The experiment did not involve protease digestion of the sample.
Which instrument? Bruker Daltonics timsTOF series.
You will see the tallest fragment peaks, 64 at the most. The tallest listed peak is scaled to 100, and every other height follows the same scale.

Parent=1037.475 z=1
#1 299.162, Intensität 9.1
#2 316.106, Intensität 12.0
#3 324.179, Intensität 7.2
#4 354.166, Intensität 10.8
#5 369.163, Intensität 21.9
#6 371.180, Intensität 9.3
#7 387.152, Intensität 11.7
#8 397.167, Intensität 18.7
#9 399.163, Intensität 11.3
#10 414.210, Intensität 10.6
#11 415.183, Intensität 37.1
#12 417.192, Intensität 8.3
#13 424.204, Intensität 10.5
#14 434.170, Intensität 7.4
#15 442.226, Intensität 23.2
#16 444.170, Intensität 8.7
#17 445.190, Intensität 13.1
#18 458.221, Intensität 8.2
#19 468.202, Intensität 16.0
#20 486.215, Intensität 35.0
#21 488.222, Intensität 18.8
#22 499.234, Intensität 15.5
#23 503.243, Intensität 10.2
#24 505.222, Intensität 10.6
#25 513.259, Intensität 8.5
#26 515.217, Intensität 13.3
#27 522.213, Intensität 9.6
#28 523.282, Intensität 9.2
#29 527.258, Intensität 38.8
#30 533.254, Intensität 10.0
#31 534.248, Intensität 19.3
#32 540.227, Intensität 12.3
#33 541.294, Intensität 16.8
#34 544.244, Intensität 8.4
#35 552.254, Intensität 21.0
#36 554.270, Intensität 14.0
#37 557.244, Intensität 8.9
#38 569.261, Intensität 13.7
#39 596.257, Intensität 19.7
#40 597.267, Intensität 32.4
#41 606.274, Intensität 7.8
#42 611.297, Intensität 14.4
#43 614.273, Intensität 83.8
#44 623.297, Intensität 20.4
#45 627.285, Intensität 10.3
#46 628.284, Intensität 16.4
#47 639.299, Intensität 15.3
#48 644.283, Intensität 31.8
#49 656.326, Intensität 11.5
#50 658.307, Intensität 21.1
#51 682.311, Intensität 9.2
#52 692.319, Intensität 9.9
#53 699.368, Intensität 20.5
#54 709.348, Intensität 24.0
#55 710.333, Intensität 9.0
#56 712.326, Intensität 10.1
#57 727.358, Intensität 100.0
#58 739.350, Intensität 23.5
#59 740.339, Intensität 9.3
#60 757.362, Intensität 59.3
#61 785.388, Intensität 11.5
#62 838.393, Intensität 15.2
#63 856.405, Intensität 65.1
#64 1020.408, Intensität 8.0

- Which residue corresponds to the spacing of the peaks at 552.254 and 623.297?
  Peak-to-peak difference 71.043; matches alanine (A), residue mass 71.037.

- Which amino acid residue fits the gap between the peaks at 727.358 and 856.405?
  Between the peaks lies a gap of 129.047, matching glutamate (E), for which the residue mass is 129.043.

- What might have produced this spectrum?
  EADVAQLEY
Certainty: near certain, 99%

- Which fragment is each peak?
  [(316.106, "b3"), (397.167, "b4-18"), (415.183, "b4"), (424.204, "y3"), (442.226, "int AQLE"), (458.221, "a5"), (468.202, "b5-18"), (486.215, "b5"), (534.248, "y4-18"), (552.254, "y4"), (596.257, "b6-18"), (606.274, "y5-17"), (614.273, "b6"), (623.297, "y5"), (699.368, "a7"), (709.348, "b7-18"), (710.333, "b7-17"), (727.358, "b7"), (838.393, "b8-18"), (856.405, "b8")]